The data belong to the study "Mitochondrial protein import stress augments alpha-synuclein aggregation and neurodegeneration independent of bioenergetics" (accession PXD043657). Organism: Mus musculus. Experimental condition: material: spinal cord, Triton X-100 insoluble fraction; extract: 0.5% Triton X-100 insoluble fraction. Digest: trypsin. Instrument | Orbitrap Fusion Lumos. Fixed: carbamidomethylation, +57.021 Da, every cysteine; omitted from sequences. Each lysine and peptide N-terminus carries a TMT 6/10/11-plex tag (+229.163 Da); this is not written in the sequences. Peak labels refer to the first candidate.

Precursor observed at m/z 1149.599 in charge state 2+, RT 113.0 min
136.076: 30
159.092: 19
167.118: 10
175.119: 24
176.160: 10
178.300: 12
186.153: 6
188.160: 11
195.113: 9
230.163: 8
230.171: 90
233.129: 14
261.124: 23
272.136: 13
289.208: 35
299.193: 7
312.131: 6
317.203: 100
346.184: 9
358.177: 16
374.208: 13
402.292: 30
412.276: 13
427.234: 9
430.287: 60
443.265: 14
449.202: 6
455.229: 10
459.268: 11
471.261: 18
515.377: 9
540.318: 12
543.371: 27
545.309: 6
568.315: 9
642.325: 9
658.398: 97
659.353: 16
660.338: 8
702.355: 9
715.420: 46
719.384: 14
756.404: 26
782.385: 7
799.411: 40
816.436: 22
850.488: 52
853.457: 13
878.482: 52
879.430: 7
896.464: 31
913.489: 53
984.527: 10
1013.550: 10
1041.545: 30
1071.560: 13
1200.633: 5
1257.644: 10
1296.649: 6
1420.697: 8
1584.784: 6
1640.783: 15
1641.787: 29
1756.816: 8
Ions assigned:
| m/z | ion |
|---|---|
| 175.119 | y(1) +R |
| 346.184 | y(3) +GN |
| 459.268 | y(4) +L |
| 719.384 | y(6) +PY |
| 816.436 | y(7) +P |
| 913.489 | y(8) +P |
| 984.527 | y(9) +A |
| 1071.560 | y(10) +S |
| 1257.644 | y(11) +W |
| 1420.697 | y(12) +Y |
| 1640.783 | y(14) +GY |
| 317.203 | b(1) +S |
| 430.287 | b(2) +L |
| 543.371 | b(3) +L |
| 658.398 | b(4) +D |
| 715.420 | b(5) +G |
| 878.482 | b(6) +Y |
| 1041.545 | b(7) +Y |
| 272.136 | y(2)-NH3 |
| 702.355 | y(6)-NH3 |
| 799.411 | y(7)-NH3 |
| 896.464 | y(8)-NH3 |
| 412.276 | b(2)-H2O |
| 1296.649 | b(9)-H2O |
| 289.208 | a(1) |
| 402.292 | a(2) |
| 515.377 | a(3) |
| 850.488 | a(6) |
| 1013.550 | a(7) |
| 167.118 | internal-PP-CO |
| 195.113 | internal-PP |
| 233.129 | internal-PY-CO |
| 261.124 | internal-PY |
| 358.177 | internal-PPY |
| 374.208 | internal-PYL |
| 449.202 | internal-LDGY |
| 455.229 | internal-PPPY |
| 471.261 | internal-PPYL |
| 568.315 | internal-PPPYL |
| 642.325 | internal-PPYLGN |
| 136.076 | Y immonium |
| 159.092 | W immonium |
| 230.171 | whole tag |
| 1641.787 | y(14) iso1 |
Hits:
* SLLDGYYWSAPPPYLGNR	99%
PTMs: only the fixed ones
Elemental formula: C106[13C]4H157N24[15N]O29
Calculated mass: 2297.1684 Da
Bond coverage: 15 of 17
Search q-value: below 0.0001
Source protein: Laminin subunit alpha-2 (Lama2, Q60675)
Observed mass: 2297.183 Da
Order not fixed by the main ion series: P13-Y14, G16-N17